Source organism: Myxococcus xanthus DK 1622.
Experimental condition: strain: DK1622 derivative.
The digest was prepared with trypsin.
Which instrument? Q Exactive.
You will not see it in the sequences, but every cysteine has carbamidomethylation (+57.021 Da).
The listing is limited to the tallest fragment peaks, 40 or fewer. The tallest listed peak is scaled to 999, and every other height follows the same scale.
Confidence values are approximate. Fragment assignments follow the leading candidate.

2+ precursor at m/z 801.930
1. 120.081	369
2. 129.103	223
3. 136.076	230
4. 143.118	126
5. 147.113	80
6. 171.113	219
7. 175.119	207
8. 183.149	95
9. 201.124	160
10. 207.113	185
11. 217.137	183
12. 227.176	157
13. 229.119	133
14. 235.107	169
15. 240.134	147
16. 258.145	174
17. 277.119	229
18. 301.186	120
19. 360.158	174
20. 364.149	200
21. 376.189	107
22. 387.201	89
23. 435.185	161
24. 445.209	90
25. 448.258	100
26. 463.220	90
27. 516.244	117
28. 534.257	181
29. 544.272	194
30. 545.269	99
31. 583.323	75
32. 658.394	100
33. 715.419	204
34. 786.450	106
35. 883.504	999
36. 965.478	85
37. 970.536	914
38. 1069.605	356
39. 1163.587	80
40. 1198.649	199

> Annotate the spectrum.
y1 = 147.113, y3 = 301.186, y4 = 448.258, y6 = 658.394, y7 = 715.419, y8 = 786.450, y9 = 883.504, y10 = 970.536, y11 = 1069.605, y12 = 1198.649, b2 = 171.113, b3 = 258.145, b5 = 534.257, y1-H2O = 129.103, b3-H2O = 240.134, b4-H2O = 387.201, b5-H2O = 516.244, a2 = 143.118, internal EV-CO = 201.124, internal SF-CO = 207.113, internal EV = 229.119, internal SF = 235.107, internal FE = 277.119, internal SFE = 364.149, internal FEV = 376.189, internal ASFE = 435.185, internal SFEV = 463.220, internal PAGPLF = 583.323, imm(F) = 120.081

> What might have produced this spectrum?
1. VASFEVSPAGPLFGPK (99%)